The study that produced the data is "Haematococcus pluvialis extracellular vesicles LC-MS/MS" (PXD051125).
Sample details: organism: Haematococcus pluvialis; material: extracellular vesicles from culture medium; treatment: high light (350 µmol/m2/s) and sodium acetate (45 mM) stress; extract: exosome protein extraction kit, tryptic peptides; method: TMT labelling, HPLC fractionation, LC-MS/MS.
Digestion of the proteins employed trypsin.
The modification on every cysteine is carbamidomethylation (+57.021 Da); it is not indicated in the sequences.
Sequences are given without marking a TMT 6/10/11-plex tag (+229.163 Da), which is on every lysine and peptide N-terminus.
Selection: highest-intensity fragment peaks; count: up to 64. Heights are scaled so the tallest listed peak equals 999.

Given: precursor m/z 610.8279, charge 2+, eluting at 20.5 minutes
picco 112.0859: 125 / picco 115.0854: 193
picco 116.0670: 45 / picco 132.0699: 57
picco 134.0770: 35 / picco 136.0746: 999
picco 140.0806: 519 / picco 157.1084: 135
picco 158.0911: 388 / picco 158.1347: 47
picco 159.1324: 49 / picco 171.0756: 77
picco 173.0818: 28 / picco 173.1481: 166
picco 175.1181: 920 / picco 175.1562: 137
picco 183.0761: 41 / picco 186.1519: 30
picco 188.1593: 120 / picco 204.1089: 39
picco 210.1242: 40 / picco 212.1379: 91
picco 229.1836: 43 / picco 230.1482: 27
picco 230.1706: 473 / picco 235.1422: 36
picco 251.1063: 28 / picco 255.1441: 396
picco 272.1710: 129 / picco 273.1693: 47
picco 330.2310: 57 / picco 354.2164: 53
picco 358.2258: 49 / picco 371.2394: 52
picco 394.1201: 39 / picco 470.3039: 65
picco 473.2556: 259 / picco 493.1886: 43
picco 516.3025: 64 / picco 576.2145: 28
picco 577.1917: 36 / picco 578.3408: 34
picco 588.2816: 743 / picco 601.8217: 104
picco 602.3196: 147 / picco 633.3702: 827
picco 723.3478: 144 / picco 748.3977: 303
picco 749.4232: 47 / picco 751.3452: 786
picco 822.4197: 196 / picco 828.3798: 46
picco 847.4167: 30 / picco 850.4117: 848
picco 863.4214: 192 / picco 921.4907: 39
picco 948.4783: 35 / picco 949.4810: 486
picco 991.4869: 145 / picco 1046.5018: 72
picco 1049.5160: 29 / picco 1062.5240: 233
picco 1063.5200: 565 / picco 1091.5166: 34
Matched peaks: 175.1181: y1; 272.1710: y2; 371.2394: y3; 470.3039: y4; 633.3702: y5; 748.3977: y6; 863.4214: y7; 358.2258: b1; 473.2556: b2; 588.2816: b3; 751.3452: b4; 850.4117: b5; 949.4810: b6; 157.1084: y1-H2O; 158.0911: y1-NH3; 255.1441: y2-NH3; 354.2164: y3-NH3; 330.2310: a1; 723.3478: a4; 822.4197: a5; 921.4907: a6; 601.8217: p-H2O(2+); 394.1201: int. DDY; 493.1886: int. DDYV; 112.0859: immonium R-NH3; 136.0746: immonium Y; 230.1706: tag ion; 602.3196: p-H2O(2+) M+1
Rank 1: QDDYVVPR
Reliability: 99%
Could also be: none close
Modifications: only the fixed ones
Precursor error: +1.0 ppm
Measured neutral mass: 1219.641 Da